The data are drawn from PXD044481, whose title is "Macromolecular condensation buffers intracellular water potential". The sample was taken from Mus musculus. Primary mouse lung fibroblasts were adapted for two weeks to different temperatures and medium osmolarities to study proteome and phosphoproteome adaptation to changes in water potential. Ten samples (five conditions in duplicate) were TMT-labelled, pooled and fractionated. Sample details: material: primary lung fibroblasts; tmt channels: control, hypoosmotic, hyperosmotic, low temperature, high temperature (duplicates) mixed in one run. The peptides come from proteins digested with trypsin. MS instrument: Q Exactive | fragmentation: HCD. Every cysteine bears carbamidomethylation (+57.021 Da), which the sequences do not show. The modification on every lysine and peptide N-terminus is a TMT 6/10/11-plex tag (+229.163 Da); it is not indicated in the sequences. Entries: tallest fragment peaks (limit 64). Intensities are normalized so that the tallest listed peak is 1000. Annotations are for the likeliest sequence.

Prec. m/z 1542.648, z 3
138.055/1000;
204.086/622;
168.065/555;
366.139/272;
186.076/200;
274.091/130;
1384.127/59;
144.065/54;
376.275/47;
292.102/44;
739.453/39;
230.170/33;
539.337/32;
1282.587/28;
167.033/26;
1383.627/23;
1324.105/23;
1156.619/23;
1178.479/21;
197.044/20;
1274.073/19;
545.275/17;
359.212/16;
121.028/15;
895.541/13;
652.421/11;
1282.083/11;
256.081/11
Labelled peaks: {"376.275": "y1 +K", "539.337": "y2 +Y", "652.421": "y3 +L", "739.453": "y4 +S", "895.541": "y6 +GV", "1156.619": "y8 +TC", "359.212": "b1 +E", "545.275": "b3 +GE", "1178.479": "b9", "138.055": "HexNAc fragment", "144.065": "HexNAc fragment", "168.065": "HexNAc-2H2O", "186.076": "HexNAc-H2O", "204.086": "HexNAc", "366.139": "HexHexNAc", "1282.083": "Y0++", "1383.627": "Y1++", "230.170": "cleaved tag", "1282.587": "Y0++ 13C", "1384.127": "Y1++ 13C"}
Peptide candidates:
- EGETCGAEDNDTCGVSLYK plus an N-glycan near 2061 Da; its composition is open, taking the precursor as the M+2 isotope peak	90%
Measured neutral mass: 4624.922 Da